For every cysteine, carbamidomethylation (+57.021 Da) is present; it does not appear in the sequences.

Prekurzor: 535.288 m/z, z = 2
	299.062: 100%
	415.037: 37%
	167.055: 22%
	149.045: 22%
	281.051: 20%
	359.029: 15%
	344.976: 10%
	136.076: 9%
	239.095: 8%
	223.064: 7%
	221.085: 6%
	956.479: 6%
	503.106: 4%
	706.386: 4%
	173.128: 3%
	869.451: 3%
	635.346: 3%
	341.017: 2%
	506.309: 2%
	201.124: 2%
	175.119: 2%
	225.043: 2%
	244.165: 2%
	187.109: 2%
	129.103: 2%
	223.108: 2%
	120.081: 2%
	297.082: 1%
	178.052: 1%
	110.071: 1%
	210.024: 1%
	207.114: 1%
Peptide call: ISYAELFAR (90%)
Modifications: none
Molecular formula: C50H76N12O14
Matched intensity: 12%
Backbone bonds with an ion: 6 of 8
Measured neutral mass: 1068.561 Da
Order not fixed by the main ion series: L6-A8
Fragment assignments:
* 136.08 = imm Y
* 956.48 = y8
* 706.39 = y6
* 173.13 = a2
* 869.45 = y7
* 635.35 = y5
* 506.31 = y4
* 201.12 = b2
* 175.12 = y1
* 120.08 = imm F

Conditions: Proteolysis was carried out with trypsin. Acquisition instrument: Orbitrap Fusion. Multiply charged fragments may be listed at their singly charged m/z, since the data were charge-deconvoluted.